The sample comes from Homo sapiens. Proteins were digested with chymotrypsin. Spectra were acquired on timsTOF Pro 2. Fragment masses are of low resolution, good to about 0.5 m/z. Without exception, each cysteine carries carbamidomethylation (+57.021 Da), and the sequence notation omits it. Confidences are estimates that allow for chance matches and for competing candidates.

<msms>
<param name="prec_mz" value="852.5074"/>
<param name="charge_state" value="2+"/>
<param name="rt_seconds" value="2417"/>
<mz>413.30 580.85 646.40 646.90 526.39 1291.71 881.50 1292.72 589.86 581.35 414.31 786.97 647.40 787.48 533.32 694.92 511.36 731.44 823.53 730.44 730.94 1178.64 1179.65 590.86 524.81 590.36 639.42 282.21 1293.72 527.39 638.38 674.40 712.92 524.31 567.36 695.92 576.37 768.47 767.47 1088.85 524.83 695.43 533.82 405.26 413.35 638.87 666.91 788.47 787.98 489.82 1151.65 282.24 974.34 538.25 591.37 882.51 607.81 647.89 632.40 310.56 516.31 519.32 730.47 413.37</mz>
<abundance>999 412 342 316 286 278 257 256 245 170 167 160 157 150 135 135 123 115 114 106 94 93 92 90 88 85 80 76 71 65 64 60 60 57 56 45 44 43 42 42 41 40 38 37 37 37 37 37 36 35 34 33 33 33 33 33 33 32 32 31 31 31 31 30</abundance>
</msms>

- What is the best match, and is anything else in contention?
  RQIIQQNPSLLPALL
ID confidence: 0.99
Not ruled out: n/a

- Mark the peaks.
  - y4, 413.30
- b10-H2O++, 580.85
- b11++, 646.40
- y5, 526.39
- b11, 1291.71
- b7, 881.50
- b11 isotope, 1292.72
- b10++, 589.86
- b14++, 786.97
- b9++, 533.32
- b12++, 694.92
- b4, 511.36
- y8, 823.53
- b13++, 730.44
- b10, 1178.64
- b5 or y6, 639.42
- y5 isotope, 527.39
- b6, 767.47
- b7 isotope, 882.51

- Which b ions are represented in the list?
  b4, b6, b7, b9, b10, b11, b12, b13 and b14.

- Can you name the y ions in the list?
  y4, y5 and y8.